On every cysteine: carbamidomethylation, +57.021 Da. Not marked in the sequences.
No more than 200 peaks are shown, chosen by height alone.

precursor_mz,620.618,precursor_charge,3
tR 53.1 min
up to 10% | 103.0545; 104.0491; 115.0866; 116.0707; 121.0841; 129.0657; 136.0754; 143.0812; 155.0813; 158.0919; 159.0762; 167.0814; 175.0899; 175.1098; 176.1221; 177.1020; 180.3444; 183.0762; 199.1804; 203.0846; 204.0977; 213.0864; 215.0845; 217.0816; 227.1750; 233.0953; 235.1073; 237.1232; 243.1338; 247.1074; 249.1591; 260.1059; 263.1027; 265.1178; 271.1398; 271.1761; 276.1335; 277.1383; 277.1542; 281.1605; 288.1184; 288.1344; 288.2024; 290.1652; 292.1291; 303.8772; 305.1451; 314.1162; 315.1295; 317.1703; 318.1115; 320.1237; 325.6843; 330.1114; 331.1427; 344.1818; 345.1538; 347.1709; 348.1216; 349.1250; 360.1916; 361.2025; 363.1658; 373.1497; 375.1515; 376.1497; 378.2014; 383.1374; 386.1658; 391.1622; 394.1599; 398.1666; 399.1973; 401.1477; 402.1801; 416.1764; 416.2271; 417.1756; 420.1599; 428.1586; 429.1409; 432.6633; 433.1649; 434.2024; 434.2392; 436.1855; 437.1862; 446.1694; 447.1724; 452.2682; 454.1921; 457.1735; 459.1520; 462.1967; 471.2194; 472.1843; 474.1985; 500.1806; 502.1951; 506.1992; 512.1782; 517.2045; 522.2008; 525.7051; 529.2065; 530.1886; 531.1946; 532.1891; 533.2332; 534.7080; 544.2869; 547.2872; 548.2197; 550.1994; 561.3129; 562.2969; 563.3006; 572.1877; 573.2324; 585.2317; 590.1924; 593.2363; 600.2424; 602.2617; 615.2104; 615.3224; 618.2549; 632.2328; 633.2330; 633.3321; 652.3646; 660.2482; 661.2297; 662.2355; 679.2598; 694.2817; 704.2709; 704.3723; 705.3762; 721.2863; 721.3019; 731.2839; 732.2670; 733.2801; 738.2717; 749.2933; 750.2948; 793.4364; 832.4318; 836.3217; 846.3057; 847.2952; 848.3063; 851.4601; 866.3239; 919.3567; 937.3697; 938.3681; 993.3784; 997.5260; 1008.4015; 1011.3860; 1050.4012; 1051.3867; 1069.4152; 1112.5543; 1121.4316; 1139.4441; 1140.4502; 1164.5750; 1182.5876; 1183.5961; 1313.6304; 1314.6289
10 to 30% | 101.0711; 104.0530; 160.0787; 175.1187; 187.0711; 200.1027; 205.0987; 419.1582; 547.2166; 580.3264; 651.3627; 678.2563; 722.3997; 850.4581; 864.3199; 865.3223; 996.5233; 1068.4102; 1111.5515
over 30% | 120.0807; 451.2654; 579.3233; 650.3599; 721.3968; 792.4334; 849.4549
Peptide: MTDAQMADFGAAAQYLR 0.99
Mods: none; Order taken from the database: M1-T2
Annotation:
F immonium: 120.0807
y5: 650.3599
y6: 721.3968
y8: 849.4549
y4: 579.3233
y3: 451.2654
y7: 792.4334
b8: 864.3199
b5: 547.2166
y1: 175.1187
y8 iso1: 850.4581
M immonium: 104.0530
y5 iso1: 651.3627
y6 iso1: 722.3997
y9: 996.5233
AQ internal: 200.1027
y10: 1111.5515
b6: 678.2563
b4: 419.1582
b8 iso1: 865.3223
Q immonium: 101.0711
a2: 205.0987
DA internal: 187.0711
y4 iso1: 580.3264
b10: 1068.4102
y7 iso1: 793.4364
y2: 288.2024
b3: 348.1216
DAQM internal: 446.1694
DAQ internal: 315.1295
AA internal: 143.0812
b2: 233.0953
DF-28 internal: 235.1073
y9 iso1: 997.5260
AA-28 internal: 115.0866
y4-17: 562.2969
y10 iso1: 1112.5543
MAD internal: 318.1115
b7: 749.2933
TDAQ internal: 416.1764
AAQ internal: 271.1398
a3: 320.1237
y11: 1182.5876
a4: 391.1622
F immonium iso1: 121.0841
y3-17: 434.2392
b5-18: 529.2065
GA internal: 129.0657
b5 iso1: 548.2197
y3 iso1: 452.2682
Y immonium: 136.0754
b3-18: 330.1114
b10 iso1: 1069.4152
DF internal: 263.1027
FGA internal: 276.1335
b5-17: 530.1886
b10-18: 1050.4012
YL internal: 277.1542
TDA internal: 288.1184
b6-18: 660.2482
y4-18: 561.3129
y5-17: 633.3321
b6-17: 661.2297
b8-18: 846.3057
b6 iso1: 679.2598
AQY internal: 363.1658
b11: 1139.4441
YL-28 internal: 249.1591
AQM internal: 331.1427
y2-17: 271.1761
y4^2: 290.1652
y11 iso1: 1183.5961
b8-17: 847.2952
y8-17: 832.4318
y12: 1313.6304
TD internal: 217.0816
y1-17: 158.0919
y6-17: 704.3723
b7-17: 732.2670
b4-18: 401.1477
b10-17: 1051.3867
y12 iso1: 1314.6289
DA-28 internal: 159.0762
b7-18: 731.2839
MA internal: 203.0846
y6^2: 361.2025
b2-18: 215.0845
QM internal: 260.1059
y5^2: 325.6843
TDAQ internal iso1: 417.1756
AAQY internal: 434.2024
b8 iso2: 866.3239
y4-17 iso1: 563.3006
DAQM internal iso1: 447.1724
y5-17^2: 317.1703
a8: 836.3217
b4 iso1: 420.1599
b11-18: 1121.4316
b9: 1011.3860
y8 iso2: 851.4601
FGAA internal: 347.1709
y5 iso2: 652.3646
a7: 721.3019
MA-28 internal: 175.0899
y11-18: 1164.5750
b9-18: 993.3784
y1 iso1: 176.1221
QY internal: 292.1291
b6-17 iso1: 662.2355
b7 iso1: 750.2948
FGA internal iso1: 277.1383
b3 iso1: 349.1250
y6-17 iso1: 705.3762
b11 iso1: 1140.4502
AQMA internal: 402.1801
b5-17 iso1: 531.1946

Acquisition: Sampled organism(s): Homo sapiens. Conditions of this sample: material: right atrium biopsy; clinical group: mitral valve regurgitation; fraction: 11. Digested with trypsin. Tandem mass spectra were obtained on Q Exactive by means of HCD fragmentation.